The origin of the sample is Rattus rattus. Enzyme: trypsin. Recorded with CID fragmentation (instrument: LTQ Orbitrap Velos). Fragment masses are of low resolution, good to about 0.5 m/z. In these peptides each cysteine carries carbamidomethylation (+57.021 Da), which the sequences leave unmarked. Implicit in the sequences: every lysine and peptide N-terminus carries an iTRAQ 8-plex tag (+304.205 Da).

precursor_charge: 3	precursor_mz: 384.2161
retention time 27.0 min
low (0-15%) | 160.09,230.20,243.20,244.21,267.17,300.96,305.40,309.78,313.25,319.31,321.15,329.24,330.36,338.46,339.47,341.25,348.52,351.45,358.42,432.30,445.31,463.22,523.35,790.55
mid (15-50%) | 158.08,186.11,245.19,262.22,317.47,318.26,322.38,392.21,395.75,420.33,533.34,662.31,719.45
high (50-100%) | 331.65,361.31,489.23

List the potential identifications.
  DLEGAVSR | confident, 99%

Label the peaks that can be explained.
{"244.21": "y(2)-H2O", "245.19": "y(5)++", "262.22": "y(2)", "309.78": "y(6)++", "351.45": "b(4)-H2O++", "361.31": "y(3)", "392.21": "a(1)", "395.75": "b(5)++", "420.33": "b(1)", "432.30": "y(4)", "445.31": "b(6)++", "489.23": "y(5) or b(7)++", "533.34": "b(2)", "662.31": "b(3)", "719.45": "b(4)", "790.55": "b(5)"}

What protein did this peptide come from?
Pinin (Pnn, D3ZAY8, Rattus norvegicus), residues 78 to 85.

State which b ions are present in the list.
b1, b2, b3, b4, b5 and b6.